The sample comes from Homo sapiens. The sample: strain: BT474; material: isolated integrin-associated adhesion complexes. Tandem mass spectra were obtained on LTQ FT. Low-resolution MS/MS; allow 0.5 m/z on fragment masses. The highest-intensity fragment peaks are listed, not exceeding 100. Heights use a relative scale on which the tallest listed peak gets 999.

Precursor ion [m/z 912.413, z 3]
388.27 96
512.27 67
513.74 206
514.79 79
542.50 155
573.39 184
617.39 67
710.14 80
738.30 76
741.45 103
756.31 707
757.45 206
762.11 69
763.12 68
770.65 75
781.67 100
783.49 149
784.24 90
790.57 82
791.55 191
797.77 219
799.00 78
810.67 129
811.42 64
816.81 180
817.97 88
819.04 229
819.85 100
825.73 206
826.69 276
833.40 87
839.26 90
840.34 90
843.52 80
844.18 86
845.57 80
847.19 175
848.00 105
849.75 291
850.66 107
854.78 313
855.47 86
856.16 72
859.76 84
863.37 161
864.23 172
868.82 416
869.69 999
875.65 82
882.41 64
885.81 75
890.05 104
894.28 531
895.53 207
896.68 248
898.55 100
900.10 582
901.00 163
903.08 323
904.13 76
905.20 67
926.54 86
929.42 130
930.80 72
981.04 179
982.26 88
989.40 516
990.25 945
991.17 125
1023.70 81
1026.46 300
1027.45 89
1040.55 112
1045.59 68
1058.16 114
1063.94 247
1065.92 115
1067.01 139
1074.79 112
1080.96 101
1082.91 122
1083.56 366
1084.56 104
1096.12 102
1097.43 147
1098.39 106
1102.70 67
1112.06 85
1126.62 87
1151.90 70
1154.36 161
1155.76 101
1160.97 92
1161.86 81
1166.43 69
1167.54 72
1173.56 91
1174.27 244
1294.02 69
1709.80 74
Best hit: none found
Measured neutral mass: 2734.217 Da